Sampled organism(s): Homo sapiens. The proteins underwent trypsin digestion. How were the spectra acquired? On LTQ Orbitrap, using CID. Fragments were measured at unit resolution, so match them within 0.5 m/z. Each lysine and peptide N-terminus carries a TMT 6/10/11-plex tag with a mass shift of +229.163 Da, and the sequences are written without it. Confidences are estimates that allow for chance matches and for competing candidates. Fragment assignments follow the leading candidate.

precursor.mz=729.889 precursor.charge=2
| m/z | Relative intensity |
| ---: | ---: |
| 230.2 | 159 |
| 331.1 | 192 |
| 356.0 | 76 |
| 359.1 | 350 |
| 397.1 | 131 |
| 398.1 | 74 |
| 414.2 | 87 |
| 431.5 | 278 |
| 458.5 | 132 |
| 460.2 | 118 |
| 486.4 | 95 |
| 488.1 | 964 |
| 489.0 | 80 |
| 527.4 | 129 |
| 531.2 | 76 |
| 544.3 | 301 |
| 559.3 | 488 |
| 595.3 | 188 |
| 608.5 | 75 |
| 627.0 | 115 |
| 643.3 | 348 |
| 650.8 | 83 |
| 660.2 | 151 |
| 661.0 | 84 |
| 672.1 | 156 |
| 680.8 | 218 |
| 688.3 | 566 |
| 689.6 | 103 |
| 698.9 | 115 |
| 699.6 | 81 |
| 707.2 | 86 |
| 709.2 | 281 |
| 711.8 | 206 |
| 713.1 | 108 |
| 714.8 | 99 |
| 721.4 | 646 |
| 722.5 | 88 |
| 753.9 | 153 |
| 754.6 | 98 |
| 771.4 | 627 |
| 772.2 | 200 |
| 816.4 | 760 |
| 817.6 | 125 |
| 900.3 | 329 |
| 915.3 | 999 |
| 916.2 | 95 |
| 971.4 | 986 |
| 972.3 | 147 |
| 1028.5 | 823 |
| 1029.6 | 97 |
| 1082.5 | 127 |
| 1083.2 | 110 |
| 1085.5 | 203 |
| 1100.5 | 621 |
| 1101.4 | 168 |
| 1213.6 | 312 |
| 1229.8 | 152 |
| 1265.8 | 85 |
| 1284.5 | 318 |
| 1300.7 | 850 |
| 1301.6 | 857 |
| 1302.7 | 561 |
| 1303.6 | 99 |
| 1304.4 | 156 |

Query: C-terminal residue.
Arginine (R)

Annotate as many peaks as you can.
y5 544.3, y6 643.3, y7 771.4, y8 900.3, y9 971.4, y9^2 486.4, y10 1100.5, b1 359.1, b2 488.1, b3 559.3, b4 688.3, b5 816.4, b6 915.3, b7 1028.5, b8 1085.5, b9 1213.6, b10 1284.5, y4-NH3 414.2, y10-H2O 1082.5, a1 331.1, a2 460.2, a3 531.2, a4 660.2, b2 M+1 489.0, y7 M+1 772.2, b6 M+1 916.2, y9 M+1 972.3, b7 M+1 1029.6, y10 M+1 1101.4

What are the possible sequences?
EEAEQVLGQAR (prob. 0.99)